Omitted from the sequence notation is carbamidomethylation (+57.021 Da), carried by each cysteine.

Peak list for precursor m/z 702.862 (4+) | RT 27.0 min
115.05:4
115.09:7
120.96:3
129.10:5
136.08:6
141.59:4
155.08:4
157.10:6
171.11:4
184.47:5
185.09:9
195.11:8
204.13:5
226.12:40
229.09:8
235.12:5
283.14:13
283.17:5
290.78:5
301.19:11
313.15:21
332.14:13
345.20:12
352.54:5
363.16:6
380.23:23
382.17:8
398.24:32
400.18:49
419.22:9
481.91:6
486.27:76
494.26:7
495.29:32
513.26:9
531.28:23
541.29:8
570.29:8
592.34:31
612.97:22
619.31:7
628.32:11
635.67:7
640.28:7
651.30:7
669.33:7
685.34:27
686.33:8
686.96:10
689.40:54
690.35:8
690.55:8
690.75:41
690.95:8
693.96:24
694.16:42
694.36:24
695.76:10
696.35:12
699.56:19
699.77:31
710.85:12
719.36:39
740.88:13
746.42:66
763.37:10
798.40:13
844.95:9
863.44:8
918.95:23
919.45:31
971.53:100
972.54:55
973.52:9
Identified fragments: 204.13 -> y2 +GK, 301.19 -> y3 +P, 398.24 -> y4 +P, 495.29 -> y5 +P, 592.34 -> y6 +P, 689.40 -> y7 +P, 345.20 -> y7^2, 746.42 -> y8 +G, 971.53 -> y10 +PQ, 486.27 -> y10^2, 185.09 -> b2 +SP, 313.15 -> b3 +Q, 400.18 -> b4 +S, 651.30 -> b7 +PPG, 531.28 -> b11^2, 628.32 -> b13^2 +PP, 740.88 -> b15^2 +PQ, 918.95 -> b19^2, 129.10 -> y1-H2O, 283.17 -> y3-H2O, 380.23 -> y4-H2O, 382.17 -> b4-H2O, 494.26 -> b10-NH3^2, 619.31 -> b13-H2O^2, 157.10 -> a2, 115.05 -> GG internal, 155.08 -> PG internal, 195.11 -> PP internal, 226.12 -> PQ internal, 229.09 -> GGN internal, 283.14 -> PQG internal, 919.45 -> b19^2 M+1
Top hit: SPQSPPGKPQGPPPQGGNQPQGPPPPPGK as its M+1 isotope (strong)
Mods: none
Calculated mass: 2806.4151 Da
Source protein: Basic salivary proline-rich protein 1 (PRB1, P04280)
Protein positions: 272-300
Protein's organism: Homo sapiens
Neutral mass: 2807.419 Da (M+1 peak)
Order taken from the database: S1-P2, P5-G7, K8-G11, P14-Q15, G16-Q19, P20-Q21, G28-K29

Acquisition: Origin (species): Homo sapiens. Proteolysis: trypsin. Fragmentation was done with HCD.